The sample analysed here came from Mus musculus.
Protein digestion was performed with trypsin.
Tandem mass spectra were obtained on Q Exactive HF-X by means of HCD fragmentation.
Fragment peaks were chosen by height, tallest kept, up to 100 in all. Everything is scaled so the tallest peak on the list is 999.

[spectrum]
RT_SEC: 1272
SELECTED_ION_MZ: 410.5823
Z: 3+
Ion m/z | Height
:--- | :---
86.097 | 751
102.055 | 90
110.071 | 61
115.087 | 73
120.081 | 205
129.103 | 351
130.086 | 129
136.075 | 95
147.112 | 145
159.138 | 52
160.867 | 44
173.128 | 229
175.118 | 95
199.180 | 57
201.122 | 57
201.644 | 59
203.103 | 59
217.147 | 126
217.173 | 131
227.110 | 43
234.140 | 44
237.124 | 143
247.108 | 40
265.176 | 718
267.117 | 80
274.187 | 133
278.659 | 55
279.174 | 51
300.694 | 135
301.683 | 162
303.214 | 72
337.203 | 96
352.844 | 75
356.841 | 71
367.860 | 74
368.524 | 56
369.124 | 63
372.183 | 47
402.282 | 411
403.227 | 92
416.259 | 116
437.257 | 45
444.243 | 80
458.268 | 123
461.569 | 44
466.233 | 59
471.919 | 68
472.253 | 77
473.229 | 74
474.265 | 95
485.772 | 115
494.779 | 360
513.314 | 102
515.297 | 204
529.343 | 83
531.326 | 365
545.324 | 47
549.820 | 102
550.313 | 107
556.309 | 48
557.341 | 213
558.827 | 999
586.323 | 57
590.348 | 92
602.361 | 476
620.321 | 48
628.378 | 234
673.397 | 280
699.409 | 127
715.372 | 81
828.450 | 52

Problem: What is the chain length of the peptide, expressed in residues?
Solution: It has 11 residues.

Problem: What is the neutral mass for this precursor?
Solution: Subtract 1.00728 from the m/z and multiply the result by 3: 1228.725 Da.

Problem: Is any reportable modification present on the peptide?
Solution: No modification to report.

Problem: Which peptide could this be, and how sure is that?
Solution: ISRTVAAEVRK
ID confidence: 99%
Next best: none close

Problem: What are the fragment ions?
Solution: 86.097 immonium L/I; 102.055 immonium E; 129.103 y1-H2O; 130.086 y1-NH3; 147.112 y1; 173.128 a2; 201.122 b2; 201.644 y3 2+; 279.174 b5 2+; 301.683 y5 2+; 303.214 y2; 337.203 y6 2+; 402.282 y3; 437.257 y8 2+; 458.268 b4; 513.314 y4-H2O; 529.343 a5; 531.326 y4; 549.820 y10-H2O 2+; 550.313 y10-NH3 2+; 557.341 b5; 558.827 y10 2+; 602.361 y5; 628.378 b6; 673.397 y6; 699.409 b7; 828.450 b8